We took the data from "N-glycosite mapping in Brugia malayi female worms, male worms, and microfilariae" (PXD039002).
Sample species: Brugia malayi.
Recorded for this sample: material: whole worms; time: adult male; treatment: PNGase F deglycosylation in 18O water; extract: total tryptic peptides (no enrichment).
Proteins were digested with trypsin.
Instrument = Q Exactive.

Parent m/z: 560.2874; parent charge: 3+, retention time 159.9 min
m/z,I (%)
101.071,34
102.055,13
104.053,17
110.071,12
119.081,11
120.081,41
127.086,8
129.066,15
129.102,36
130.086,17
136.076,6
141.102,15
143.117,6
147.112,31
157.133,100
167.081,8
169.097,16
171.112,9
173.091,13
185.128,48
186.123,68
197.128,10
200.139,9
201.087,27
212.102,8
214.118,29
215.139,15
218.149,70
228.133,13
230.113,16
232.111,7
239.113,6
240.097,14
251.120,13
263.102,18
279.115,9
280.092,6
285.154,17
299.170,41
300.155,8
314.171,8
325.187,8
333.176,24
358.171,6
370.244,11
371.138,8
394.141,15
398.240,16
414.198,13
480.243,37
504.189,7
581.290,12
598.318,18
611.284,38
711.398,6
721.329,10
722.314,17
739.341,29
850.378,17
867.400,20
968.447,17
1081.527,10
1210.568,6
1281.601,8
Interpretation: ALNVAELTQQMFDAK - 99%
Modifications: none
Elemental formula: C73H119N19O24S
Precursor mass error: +0.5 ppm
Share of listed intensity explained: 89%
Backbone bonds with an ion: 13 of 14
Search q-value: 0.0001
Stretches of unproven order: A1-L2
Assigned peaks:
147.112  y_1
218.149  y_2
333.176  y_3
480.243  y_4
611.284  y_5
739.341  y_6
867.400  y_7
968.447  y_8
1081.527  y_9
1210.568  y_10
1281.601  y_11
185.128  b_2
299.170  b_3
398.240  b_4
598.318  b_6
711.398  b_7
129.102  y_1-H2O
130.086  y_1-NH3
200.139  y_2-H2O
232.111  y_4-NH3(2+)
721.329  y_6-H2O
722.314  y_6-NH3
850.378  y_7-NH3
581.290  b_6-NH3
157.133  a_2
370.244  a_4
143.117  internal-VA-CO
171.112  internal-VA
173.091  internal-AE-CO
186.123  internal-NV-CO
197.128  internal-LT-H2O
201.087  internal-AE
212.102  internal-TQ-H2O
214.118  internal-NV
215.139  internal-LT
228.133  internal-LN
230.113  internal-TQ
251.120  internal-MF-CO
263.102  internal-FD
279.115  internal-MF
285.154  internal-NVA
300.155  internal-VAE
314.171  internal-AEL
358.171  internal-TQQ
394.141  internal-MFD
414.198  internal-NVAE
101.071  imm Q
102.055  imm E
104.053  imm M
120.081  imm F